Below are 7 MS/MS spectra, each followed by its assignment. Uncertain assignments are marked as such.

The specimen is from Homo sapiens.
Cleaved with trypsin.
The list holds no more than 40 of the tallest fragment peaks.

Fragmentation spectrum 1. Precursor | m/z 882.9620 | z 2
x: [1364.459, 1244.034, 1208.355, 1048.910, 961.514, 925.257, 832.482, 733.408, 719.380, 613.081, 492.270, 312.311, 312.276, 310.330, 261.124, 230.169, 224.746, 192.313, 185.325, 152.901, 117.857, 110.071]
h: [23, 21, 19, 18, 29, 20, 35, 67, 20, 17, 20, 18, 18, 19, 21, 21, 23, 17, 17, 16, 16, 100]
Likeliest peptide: (+229.16)-FDLQVEHPYQFL (medium)
Annotation: immonium H = 110.071, whole tag = 230.169, int. PY = 261.124, b2 = 492.270, b4 = 733.408, b5 = 832.482, b6 = 961.514

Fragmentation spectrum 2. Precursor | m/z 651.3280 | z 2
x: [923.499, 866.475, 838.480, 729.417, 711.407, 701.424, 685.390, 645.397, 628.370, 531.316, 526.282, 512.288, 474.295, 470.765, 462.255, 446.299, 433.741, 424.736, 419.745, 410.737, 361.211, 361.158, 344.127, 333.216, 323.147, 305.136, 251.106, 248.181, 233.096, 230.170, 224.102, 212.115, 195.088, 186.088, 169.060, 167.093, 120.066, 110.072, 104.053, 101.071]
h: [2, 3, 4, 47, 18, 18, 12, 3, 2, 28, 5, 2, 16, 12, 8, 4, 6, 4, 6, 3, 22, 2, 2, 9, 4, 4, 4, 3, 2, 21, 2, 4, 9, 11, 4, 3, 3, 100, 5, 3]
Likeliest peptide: (+229.16)-MIGPTHGQMT (high)
Calculated monoisotopic mass: 1300.6471 Da
Annotation: immonium Q = 101.071, immonium M = 104.053, immonium H = 110.072, y1 = 120.066, int. HG-CO = 167.093, int. GQ = 186.088, int. HG = 195.088, whole tag = 230.170, y2-H2O = 233.096, y2 = 251.106, int. HGQ = 323.147, a1 = 333.216, y3-H2O = 361.158, b1 = 361.211, b6-H2O++ = 424.736, b6++ = 433.741, a2 = 446.299, b7++ = 462.255, b2 = 474.295, b8++ = 526.282, b3 = 531.316, b4 = 628.370, a5 = 701.424, b5-H2O = 711.407, b5 = 729.417, a6 = 838.480, b6 = 866.475, b7 = 923.499

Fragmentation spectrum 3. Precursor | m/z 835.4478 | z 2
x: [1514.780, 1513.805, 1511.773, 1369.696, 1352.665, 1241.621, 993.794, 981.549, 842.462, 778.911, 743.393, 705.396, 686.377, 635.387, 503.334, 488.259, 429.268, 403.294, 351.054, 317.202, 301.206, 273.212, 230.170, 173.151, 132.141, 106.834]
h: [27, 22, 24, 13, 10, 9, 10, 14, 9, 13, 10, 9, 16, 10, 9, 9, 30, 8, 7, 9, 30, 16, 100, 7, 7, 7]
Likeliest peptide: (+229.16)-AQAGEGVRPSPMQL (fairly high)
Calculated monoisotopic mass: 1668.8820 Da
Annotation: whole tag = 230.170, a1 = 273.212, b1 = 301.206, b2 = 429.268, y4 = 488.259, b5 = 686.377, b6 = 743.393, b7 = 842.462, b8-NH3 = 981.549, y12 = 1241.621, y13-NH3 = 1352.665, y13 = 1369.696

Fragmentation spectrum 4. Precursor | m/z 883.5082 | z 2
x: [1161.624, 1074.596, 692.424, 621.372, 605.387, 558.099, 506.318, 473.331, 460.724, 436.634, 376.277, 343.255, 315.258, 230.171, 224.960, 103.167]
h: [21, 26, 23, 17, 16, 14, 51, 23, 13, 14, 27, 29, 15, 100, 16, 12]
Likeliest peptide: (+229.16)-LYVSPEVQGSTK(+229.16) (high)
Calculated monoisotopic mass: 1765.0027 Da
Annotation: whole tag = 230.171, a1 = 315.258, b1 = 343.255, y1 = 376.277, b2 = 506.318, b3 = 605.387, y4 = 621.372, b4 = 692.424, y8 = 1074.596, y9 = 1161.624

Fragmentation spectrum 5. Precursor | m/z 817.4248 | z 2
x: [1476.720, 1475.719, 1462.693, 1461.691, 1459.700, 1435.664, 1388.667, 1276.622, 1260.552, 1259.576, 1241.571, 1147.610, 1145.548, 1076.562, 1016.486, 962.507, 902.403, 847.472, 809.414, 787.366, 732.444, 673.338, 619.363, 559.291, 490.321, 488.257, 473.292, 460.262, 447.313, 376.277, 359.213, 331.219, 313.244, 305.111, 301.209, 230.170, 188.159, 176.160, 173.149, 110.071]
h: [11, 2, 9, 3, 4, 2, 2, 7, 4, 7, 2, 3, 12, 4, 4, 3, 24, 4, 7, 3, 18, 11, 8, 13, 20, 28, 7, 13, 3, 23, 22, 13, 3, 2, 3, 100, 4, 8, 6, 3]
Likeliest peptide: (+229.16)-EEANNDLENK(+229.16) (high)
Calculated monoisotopic mass: 1632.8361 Da
Annotation: whole tag = 230.170, a1 = 331.219, b1 = 359.213, y1 = 376.277, a2 = 460.262, y2-NH3 = 473.292, b2 = 488.257, y2 = 490.321, b3 = 559.291, y3 = 619.363, b4 = 673.338, y4 = 732.444, y5 = 847.472, b6 = 902.403

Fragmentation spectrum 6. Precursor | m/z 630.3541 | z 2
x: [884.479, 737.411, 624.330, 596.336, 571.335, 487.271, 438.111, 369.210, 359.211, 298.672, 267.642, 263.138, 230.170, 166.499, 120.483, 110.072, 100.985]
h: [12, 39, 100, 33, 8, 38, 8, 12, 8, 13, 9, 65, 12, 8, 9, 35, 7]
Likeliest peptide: (+229.16)-EQHLFLPF (high)
Calculated monoisotopic mass: 1258.6913 Da
Annotation: immonium H = 110.072, whole tag = 230.170, y2 = 263.138, b1 = 359.211, b4++ = 369.210, b2 = 487.271, a3 = 596.336, b3 = 624.330, b4 = 737.411, b5 = 884.479

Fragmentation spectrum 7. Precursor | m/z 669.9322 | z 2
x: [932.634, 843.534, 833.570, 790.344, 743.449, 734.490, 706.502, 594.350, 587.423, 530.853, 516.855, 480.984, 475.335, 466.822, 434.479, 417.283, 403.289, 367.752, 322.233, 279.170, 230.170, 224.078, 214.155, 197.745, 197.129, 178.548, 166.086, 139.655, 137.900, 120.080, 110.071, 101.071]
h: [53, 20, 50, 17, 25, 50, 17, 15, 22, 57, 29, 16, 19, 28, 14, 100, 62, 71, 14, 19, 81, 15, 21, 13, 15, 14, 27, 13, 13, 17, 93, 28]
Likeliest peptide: (+229.16)-K(+229.16)FVVQLF (high)
Calculated monoisotopic mass: 1337.8477 Da
Annotation: immonium Q = 101.071, immonium F = 120.080, y1 = 166.086, whole tag = 230.170, y2 = 279.170, b4++ = 466.822, b5++ = 530.853, b1 = 587.423, a2 = 706.502, b2 = 734.490, b3 = 833.570, b4 = 932.634